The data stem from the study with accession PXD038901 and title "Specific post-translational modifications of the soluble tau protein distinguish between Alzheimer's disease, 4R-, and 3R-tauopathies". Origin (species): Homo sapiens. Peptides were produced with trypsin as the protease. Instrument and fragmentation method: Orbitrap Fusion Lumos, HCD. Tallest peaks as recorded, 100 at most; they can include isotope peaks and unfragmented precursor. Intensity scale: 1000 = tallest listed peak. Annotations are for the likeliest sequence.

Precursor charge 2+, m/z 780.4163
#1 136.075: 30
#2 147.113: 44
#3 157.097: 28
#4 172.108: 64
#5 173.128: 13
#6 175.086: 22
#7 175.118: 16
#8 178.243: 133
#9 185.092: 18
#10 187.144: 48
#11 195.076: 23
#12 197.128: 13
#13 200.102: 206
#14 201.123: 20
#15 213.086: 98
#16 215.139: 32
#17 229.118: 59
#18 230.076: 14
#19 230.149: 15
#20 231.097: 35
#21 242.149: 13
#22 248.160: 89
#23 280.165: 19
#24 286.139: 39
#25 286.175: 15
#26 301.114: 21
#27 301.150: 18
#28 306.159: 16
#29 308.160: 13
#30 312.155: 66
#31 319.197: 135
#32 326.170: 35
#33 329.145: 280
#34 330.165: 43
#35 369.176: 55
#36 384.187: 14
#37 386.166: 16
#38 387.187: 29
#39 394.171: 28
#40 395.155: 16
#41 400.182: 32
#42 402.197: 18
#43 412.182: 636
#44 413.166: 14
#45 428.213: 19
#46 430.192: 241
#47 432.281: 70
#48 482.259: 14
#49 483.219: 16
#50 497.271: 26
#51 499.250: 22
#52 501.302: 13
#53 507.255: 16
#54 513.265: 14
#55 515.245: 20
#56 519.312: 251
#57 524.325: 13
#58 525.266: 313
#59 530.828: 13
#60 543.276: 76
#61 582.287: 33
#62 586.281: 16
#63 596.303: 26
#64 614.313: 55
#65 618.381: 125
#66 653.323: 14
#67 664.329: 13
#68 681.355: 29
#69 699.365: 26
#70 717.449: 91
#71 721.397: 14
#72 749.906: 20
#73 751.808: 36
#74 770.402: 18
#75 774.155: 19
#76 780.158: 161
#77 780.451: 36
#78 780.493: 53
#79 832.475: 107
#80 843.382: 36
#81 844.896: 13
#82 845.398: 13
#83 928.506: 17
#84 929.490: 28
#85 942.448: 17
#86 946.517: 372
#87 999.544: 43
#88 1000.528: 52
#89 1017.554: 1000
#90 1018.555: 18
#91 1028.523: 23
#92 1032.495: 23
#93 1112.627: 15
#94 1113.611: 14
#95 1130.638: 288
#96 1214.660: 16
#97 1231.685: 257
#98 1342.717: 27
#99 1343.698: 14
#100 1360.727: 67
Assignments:
147.113  y1
172.108  a2
173.128  internal-SL-CO
187.144  internal-TI-CO
197.128  internal-TI-H2O
200.102  b2
201.123  internal-SL
213.086  internal-ET-H2O
215.139  internal-TI
229.118  internal-VE
230.076  internal-ND
230.149  y2-H2O
231.097  internal-ET
248.160  y2
286.175  internal-TIA
301.114  internal-AND
301.150  a3
312.155  internal-VET-H2O
319.197  y3
329.145  b3
330.165  internal-VET
400.182  internal-ANDV
402.197  a4
412.182  b4-H2O
428.213  internal-NDVV
430.192  b4
432.281  y4
501.302  y5-H2O
519.312  y5
525.266  b5-H2O
543.276  b5
596.303  b6-H2O
614.313  b6
618.381  y6
717.449  y7
721.397  y14-H2O^2+
832.475  y8
843.382  b8
928.506  y9-H2O
929.490  y9-NH3
942.448  b9
946.517  y9
999.544  y10-H2O
1000.528  y10-NH3
1017.554  y10
1018.555  y10 iso1
1112.627  y11-H2O
1113.611  y11-NH3
1130.638  y11
1214.660  y12-NH3
1231.685  y12
1342.717  y13-H2O
1343.698  y13-NH3
1360.727  y13
Call: [+43.0058]-GVETIANDVVSLATK (85%); anything else (15%)
Elemental formula: C66H114N18O25
Monoisotopic mass: 1558.8203 Da
Precursor error: -1.4 ppm
Cleavages seen: 13 of 14
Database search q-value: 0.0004
Source protein: Dihydrolipoyllysine-residue acetyltransferase component of pyruvate dehydrogenase complex, mitochondrial (DLAT, P10515)
Position in protein: 533-547
Precursor neutral mass: 1558.818 Da